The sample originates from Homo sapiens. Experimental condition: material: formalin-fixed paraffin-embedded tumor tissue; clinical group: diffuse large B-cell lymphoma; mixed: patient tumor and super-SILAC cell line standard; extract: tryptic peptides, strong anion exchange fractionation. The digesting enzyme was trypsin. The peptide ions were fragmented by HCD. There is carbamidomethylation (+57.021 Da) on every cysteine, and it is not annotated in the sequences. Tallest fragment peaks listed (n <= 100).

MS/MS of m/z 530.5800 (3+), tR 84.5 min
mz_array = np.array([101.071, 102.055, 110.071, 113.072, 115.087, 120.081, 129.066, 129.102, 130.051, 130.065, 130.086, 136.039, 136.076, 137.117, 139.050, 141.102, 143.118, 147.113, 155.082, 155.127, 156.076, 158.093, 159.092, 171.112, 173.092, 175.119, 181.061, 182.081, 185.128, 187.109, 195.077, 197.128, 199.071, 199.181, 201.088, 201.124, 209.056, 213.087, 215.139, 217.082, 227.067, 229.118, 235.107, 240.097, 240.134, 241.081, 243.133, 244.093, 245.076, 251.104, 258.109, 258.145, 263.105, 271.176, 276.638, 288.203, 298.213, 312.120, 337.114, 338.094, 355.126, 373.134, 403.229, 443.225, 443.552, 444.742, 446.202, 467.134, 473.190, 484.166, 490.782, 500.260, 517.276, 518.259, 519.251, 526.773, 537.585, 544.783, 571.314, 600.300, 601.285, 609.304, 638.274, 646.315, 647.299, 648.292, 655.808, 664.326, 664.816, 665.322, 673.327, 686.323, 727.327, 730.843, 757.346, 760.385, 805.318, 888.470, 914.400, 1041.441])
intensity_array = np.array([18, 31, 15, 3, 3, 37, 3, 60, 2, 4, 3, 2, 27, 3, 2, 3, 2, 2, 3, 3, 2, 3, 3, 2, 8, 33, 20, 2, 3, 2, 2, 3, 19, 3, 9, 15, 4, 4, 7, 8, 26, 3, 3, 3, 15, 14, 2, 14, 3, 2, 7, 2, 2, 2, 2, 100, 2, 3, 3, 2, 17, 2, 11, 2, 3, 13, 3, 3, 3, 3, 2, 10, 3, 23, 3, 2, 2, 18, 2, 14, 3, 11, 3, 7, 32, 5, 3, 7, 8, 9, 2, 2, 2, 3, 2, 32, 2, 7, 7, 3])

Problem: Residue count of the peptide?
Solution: A total of 13 residues.

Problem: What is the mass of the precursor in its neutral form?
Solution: Neutral mass = 3 × (m/z − 1.00728) = 1588.718 Da.

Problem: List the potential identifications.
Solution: EDQEAEKLEDDIR
Estimated probability: 99%

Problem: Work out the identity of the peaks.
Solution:
* 288.203 = y_2+
* 175.119 = y_1+
* 647.299 = y_5+
* 760.385 = y_6+
* 102.055 = a_1+
* 227.067 = b_2-H2O+
* 518.259 = y_4+
* 544.783 = y_9++
* 101.071 = imm. Q
* 355.126 = b_3-H2O+
* 240.134 = EK-H2O internal
* 201.124 = DI-CO internal
* 244.093 = DQ internal
* 600.300 = y_10-H2O++
* 444.742 = y_7++
* 609.304 = y_10++
* 403.229 = y_3+
* 500.260 = y_8-H2O++
* 665.322 = y_11-NH3++ isotope
* 201.088 = EA internal
* 217.082 = a_2+
* 664.816 = y_11-NH3++
* 173.092 = EA-CO internal
* 888.470 = y_7+
* 664.326 = y_11-H2O++
* 258.109 = QE internal
* 215.139 = LE-CO internal
* 229.118 = DI internal
* 484.166 = b_4-H2O+
* 245.076 = b_2+
* 158.093 = y_1-NH3+
* 473.190 = LEDD internal
* 730.843 = y_12++
* 240.097 = QE-H2O internal
* 243.133 = LE internal
* 271.176 = y_2-NH3+
* 373.134 = b_3+
* 673.327 = y_11++
* 258.145 = EK internal

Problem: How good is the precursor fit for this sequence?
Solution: Using the theoretical m/z of 530.5812, one obtains an error of -2.2 ppm.

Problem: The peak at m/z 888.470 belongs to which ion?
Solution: The annotation at m/z 888.470 is y_7+, which stands for the last 7 residues (KLEDDIR), charge 1+.